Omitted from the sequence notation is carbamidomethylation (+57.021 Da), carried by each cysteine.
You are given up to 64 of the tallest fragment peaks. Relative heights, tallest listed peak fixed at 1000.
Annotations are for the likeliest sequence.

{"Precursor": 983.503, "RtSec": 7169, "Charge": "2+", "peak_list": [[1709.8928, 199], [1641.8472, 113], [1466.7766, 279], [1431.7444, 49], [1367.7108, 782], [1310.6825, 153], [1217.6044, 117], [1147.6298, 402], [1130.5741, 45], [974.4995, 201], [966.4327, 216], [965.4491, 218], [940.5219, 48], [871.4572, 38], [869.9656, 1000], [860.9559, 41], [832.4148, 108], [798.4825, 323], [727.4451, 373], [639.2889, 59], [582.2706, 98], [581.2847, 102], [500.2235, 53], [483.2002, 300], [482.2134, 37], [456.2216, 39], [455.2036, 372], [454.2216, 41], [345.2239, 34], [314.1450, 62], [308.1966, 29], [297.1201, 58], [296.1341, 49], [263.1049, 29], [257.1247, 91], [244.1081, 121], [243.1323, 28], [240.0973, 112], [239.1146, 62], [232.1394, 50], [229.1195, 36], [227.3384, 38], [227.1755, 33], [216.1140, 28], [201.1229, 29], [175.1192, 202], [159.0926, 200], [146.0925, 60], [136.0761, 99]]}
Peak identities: y1+ = 175.1192; y2+ = 232.1394; y3+ = 345.2239; y7+ = 727.4451; y8+ = 798.4825; y10+ = 1147.6298; y11+ = 1310.6825; y12+ = 1367.7108; y13+ = 1466.7766; y15+ = 1709.8928; b2+ = 257.1247; b3+ = 314.1450; b4+ = 500.2235; b2-H2O+ = 239.1146; b2-NH3+ = 240.0973; b3-H2O+ = 296.1341; b3-NH3+ = 297.1201; b4-H2O+ = 482.2134; b4-NH3+ = 483.2002; b5-H2O+ = 581.2847; b5-NH3+ = 582.2706; b6-NH3+ = 639.2889; p-H2O++ = 974.4995; int. GW-CO = 216.1140; int. LL = 227.1755; int. GW = 244.1081; int. WAPT = 456.2216; immonium Y = 136.0761; immonium W = 159.0926
Match: QQGWVGYYWAPTALLGR (almost certain)
Modified residues: none; Molecular formula: C94H132N24O23; Backbone bonds with an ion: 11 of 16; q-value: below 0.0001; Protein match: Substrate-binding region of ABC-type glycine betaine transport system (Pden_0945, A1B0L2); Location: 203-219; Neutral mass: 1964.991 Da; Residues whose order the peaks leave open: Y8-W9, P11-L14

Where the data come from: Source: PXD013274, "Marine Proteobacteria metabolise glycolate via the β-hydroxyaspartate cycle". The sample was prepared from Paracoccus denitrificans PD1222. Conditions of this sample: strain: PD1222; material: cells; time: mid-exponential phase; extract: SDS lysate, tryptic peptides (SP3). The proteins had been digested by trypsin. Recorded on Q Exactive.